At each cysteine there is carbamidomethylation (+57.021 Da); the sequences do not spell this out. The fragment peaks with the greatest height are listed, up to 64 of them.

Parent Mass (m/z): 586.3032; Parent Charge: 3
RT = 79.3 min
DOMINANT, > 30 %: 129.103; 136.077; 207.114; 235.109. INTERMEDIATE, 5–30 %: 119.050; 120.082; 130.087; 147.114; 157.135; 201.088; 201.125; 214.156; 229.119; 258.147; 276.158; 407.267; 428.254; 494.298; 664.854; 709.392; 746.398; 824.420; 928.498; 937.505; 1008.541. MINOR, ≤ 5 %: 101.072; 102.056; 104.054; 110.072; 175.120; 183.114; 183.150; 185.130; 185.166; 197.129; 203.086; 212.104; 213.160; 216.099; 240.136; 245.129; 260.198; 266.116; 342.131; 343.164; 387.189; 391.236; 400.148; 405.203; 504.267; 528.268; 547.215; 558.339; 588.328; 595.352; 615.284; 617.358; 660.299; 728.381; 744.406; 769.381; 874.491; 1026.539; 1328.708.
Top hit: VENFIQPGGAGEALQAR
Estimated probability: 0.90
Modified residues: none
Monoisotopic mass: 1755.8904 Da
Intensity explained: 9%
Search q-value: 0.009
Species: Candida albicans
Observed mass: 1755.888 Da
Matched peaks:
* 175.120 = y1
* 558.339 = y5
* 744.406 = y7
* 1026.539 = y11
* 229.119 = b2
* 343.164 = b3
* 201.125 = a2
* 101.072 = imm Q
* 102.056 = imm E
* 120.082 = imm F
Probable second peptide in the scan: KAEVPEDLKELVEEK (3+), giving y1 147.114, y2 276.158, y3 405.203, b4 428.254, y4 504.267, y5 617.358, y6 746.398, b7 769.381, y7 874.491, y11 1328.708

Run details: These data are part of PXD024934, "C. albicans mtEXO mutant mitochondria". In terms of species, the sample is from Candida albicans. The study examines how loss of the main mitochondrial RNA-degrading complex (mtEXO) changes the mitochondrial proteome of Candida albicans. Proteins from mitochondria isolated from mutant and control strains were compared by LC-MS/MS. Sample details: material: isolated mitochondria; extract: FASP trypsin digest. Proteolytic enzyme: trypsin. The instrument in this experiment was LTQ Orbitrap Elite; ions were fragmented by HCD.